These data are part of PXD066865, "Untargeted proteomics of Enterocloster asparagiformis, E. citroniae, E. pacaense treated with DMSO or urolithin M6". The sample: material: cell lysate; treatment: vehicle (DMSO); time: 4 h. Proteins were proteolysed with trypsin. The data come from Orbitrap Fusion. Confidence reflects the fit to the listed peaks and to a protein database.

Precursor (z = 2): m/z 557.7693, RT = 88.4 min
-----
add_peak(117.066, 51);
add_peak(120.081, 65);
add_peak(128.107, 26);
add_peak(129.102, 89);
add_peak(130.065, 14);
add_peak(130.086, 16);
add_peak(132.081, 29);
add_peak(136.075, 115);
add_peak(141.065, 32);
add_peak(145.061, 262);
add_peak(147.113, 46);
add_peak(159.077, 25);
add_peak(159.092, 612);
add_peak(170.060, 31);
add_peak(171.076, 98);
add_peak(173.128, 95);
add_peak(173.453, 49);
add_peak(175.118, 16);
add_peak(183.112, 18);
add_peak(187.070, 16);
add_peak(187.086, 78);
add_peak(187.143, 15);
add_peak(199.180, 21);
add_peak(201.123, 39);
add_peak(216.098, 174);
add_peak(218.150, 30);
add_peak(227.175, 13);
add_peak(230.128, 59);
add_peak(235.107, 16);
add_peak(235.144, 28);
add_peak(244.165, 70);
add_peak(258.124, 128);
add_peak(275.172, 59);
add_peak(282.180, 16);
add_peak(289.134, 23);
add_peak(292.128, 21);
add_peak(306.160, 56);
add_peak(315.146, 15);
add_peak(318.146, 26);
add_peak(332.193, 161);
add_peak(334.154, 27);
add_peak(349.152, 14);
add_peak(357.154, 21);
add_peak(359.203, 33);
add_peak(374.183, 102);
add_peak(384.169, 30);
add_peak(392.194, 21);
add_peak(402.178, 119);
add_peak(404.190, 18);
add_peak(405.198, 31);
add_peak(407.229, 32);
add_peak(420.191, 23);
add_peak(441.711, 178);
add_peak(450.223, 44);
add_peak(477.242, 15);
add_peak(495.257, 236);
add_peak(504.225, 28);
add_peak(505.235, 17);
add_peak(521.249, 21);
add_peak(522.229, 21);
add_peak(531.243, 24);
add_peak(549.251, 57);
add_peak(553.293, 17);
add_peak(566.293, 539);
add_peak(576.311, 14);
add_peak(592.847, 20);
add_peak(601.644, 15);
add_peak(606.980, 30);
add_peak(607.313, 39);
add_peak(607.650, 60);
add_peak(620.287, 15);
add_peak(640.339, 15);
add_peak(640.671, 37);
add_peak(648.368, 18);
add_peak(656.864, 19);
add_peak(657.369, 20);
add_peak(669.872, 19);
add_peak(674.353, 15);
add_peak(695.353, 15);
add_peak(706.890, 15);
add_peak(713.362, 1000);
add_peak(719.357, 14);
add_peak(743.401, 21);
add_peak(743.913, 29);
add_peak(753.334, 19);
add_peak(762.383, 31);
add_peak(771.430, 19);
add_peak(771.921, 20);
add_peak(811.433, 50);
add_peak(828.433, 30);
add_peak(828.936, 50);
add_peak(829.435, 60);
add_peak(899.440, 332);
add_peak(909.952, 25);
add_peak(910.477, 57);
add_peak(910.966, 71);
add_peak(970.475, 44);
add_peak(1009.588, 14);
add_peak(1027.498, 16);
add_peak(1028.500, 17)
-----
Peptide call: SGAWFAYGGAK
Conf.: near certain, 99%
PTMs: none; Elemental formula: C53H71N13O14; Error: -0.3 ppm; Bonds covered: 10 of 10; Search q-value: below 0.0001; Observed mass: 1113.524 Da
Assigned peaks:
117.066  a2
120.081  F immonium
129.102  y1-18
130.086  y1-17
136.075  Y immonium
145.061  b2
147.113  y1
159.092  W immonium
201.123  y2-17
216.098  b3
218.150  y2
230.128  AW-28 internal
235.107  AY internal
258.124  AW internal
275.172  y3
292.128  AYG internal
306.160  WF-28 internal
315.146  GAW internal
332.193  y4
334.154  WF internal
349.152  AYGG internal
374.183  a4
384.169  b4-18
402.178  b4
441.711  y8-17^2
450.223  y8^2
495.257  y5
521.249  a5
549.251  b5
566.293  y6
620.287  b6
713.362  y7
899.440  y8
970.475  y9
1027.498  y10
1028.500  y10 isotope